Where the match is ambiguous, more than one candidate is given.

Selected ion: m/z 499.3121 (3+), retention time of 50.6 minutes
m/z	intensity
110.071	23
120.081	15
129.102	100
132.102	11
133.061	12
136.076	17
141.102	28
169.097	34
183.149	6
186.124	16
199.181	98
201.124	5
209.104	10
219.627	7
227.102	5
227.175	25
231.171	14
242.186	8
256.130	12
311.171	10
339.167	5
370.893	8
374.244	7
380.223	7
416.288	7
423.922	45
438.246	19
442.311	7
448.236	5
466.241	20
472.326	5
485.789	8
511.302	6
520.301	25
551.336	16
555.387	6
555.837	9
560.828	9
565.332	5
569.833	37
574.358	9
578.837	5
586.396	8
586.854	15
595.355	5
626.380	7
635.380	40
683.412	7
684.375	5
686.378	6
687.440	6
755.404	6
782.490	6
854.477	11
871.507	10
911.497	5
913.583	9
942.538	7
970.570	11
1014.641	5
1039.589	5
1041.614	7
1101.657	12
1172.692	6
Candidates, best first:
1. IIPASTGAAKAVGKVI: 0.99
Elemental formula: C68H122N18O19
Theoretical neutral mass: 1494.9134 Da
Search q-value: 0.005
From protein: Glyceraldehyde-3-phosphate dehydrogenase (GAPDH, P04406)
Position in protein: 206-221
Neutral mass: 1494.914 Da
Residues whose order the peaks leave open: G7-K10, A11-V12, G13-K14
Peak assignments:
- a2, 199.181
- y14^3+, 423.922
- y14^2+, 635.380
- b2, 227.175
- y12^2+, 551.336
- y13^2+, 586.854
- y2, 231.171
- internal PAS, 256.130
- y12, 1101.657
- y1, 132.102
- y10, 913.583
- y6, 586.396
- y14-18^2+, 626.380
- y4, 416.288
- y15-17^2+, 683.412
- y13, 1172.692
- y11, 1014.641
- b6-18, 565.332

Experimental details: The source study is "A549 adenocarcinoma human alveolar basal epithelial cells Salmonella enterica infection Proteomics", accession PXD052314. Organisms in this study: Escherichia coli and Homo sapiens. The workflow contained no protease digestion step. Fragmentation: HCD; instrument: Orbitrap Exploris 480.